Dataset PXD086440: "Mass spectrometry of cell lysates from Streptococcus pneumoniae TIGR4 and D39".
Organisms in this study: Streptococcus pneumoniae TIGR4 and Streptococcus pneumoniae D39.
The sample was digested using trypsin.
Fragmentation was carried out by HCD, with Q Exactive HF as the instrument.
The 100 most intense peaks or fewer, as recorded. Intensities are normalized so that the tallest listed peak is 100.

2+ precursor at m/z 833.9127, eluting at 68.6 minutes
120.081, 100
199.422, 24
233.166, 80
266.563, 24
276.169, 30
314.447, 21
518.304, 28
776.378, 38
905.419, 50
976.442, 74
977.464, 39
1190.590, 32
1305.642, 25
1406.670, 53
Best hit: FITDTLAEEEIETR (prob. 0.99)
Modified residues: none
Elemental formula: C72H115N17O28
Error: +0.7 ppm
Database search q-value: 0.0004
Protein match: Tagatose-6-phosphate kinase (SPD_0772, A0A0H2ZPQ7)
Protein positions: 66-79
Species: Streptococcus pneumoniae
Matched peaks: 120.081: imm F; 233.166: a2+; 276.169: y2+; 776.378: y6+; 905.419: y7+; 976.442: y8+; 1190.590: y10+; 1305.642: y11+; 1406.670: y12+